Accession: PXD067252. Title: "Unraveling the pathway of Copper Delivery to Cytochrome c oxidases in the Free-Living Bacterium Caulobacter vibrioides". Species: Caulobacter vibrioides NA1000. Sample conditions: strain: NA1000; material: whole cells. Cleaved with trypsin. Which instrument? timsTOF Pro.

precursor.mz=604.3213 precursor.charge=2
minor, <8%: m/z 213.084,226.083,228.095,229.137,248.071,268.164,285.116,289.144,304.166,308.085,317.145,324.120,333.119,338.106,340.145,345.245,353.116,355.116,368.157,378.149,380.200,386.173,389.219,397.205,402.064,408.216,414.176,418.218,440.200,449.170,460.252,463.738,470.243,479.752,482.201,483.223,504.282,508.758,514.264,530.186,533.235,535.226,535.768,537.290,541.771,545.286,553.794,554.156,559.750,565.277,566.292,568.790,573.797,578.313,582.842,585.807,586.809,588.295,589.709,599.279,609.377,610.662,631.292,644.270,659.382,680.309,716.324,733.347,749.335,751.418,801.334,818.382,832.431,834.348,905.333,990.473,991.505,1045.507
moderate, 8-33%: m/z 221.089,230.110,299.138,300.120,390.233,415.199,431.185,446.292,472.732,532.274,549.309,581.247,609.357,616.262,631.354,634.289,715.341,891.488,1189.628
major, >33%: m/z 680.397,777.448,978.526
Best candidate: TQSNPAYTVVK - 0.99
Modified residues: none; Elemental formula: C53H86N14O18; Calculated monoisotopic mass: 1206.6245 Da; Error: +3.0 ppm; Backbone bonds with an ion: 8 of 10; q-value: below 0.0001; Precursor neutral mass: 1206.628 Da
Fragment matches: 345.245 is y3; 446.292 is y4; 609.357 is y5; 680.397 is y6; 777.448 is y7; 891.488 is y8; 978.526 is y9; 553.794 is y10++; 230.110 is b2; 317.145 is b3; 431.185 is b4; 599.279 is b6; 545.286 is y10-NH3++; 213.084 is b2-NH3; 299.138 is b3-H2O; 300.120 is b3-NH3; 532.274 is int PAYTV